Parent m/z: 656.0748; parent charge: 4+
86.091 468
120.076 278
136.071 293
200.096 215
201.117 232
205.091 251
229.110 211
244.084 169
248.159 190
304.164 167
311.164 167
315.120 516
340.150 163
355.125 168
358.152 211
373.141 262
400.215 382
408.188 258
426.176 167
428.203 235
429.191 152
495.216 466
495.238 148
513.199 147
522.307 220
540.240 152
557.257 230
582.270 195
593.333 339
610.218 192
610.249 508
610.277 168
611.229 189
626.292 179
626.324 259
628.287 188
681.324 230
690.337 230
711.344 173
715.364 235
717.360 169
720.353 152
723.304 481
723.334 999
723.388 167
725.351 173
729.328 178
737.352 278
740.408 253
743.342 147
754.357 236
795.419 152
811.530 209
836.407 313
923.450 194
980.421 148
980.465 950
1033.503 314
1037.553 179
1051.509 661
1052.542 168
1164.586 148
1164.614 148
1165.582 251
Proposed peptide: AQDIEAGDGTTSVVIIAGSLLDSC[Carbamidomethyl]TK (90%)
Chemical formula: C109H185N29O43S
Precursor mass error: -7.7 ppm
Share of listed intensity explained: 38%
Protein match: T-complex protein 1 subunit delta (CCT4, P50991)
Location: 97-122
Order not fixed by the main ion series: A1-I4, G7-I15, T25-K26
Ions assigned:
86.091 468 ?
120.076 278 ?
136.071 293 ?
200.096 215 ?
201.117 232 ?
205.091 251 ?
229.110 211 ?
244.084 169 ?
248.159 190 y2
304.164 167 ?
311.164 167 ?
315.120 516 ?
340.150 163 ?
355.125 168 ?
358.152 211 ?
373.141 262 ?
400.215 382 a4
408.188 258 y3
426.176 167 ?
428.203 235 b4
429.191 152 ?
495.216 466 y4
495.238 148 ?
513.199 147 ?
522.307 220 ?
540.240 152 b5-17
557.257 230 b5
582.270 195 ?
593.333 339 ?
610.218 192 ?
610.249 508 y5
610.277 168 b6-18
611.229 189 ?
626.292 179 ?
626.324 259 ?
628.287 188 b6
681.324 230 ?
690.337 230 ?
711.344 173 ?
715.364 235 ?
717.360 169 ?
720.353 152 ?
723.304 481 ?
723.334 999 y6
723.388 167 ?
725.351 173 ?
729.328 178 ?
737.352 278 ?
740.408 253 ?
743.342 147 ?
754.357 236 ?
795.419 152 ?
811.530 209 ?
836.407 313 y7
923.450 194 y8
980.421 148 ?
980.465 950 y9
1033.503 314 y10-18
1037.553 179 ?
1051.509 661 y10
1052.542 168 ?
1164.586 148 y11
1164.614 148 ?
1165.582 251 ?

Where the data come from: Material from Homo sapiens was analysed. Digestion protease: trypsin. Data acquired on TripleTOF 5600.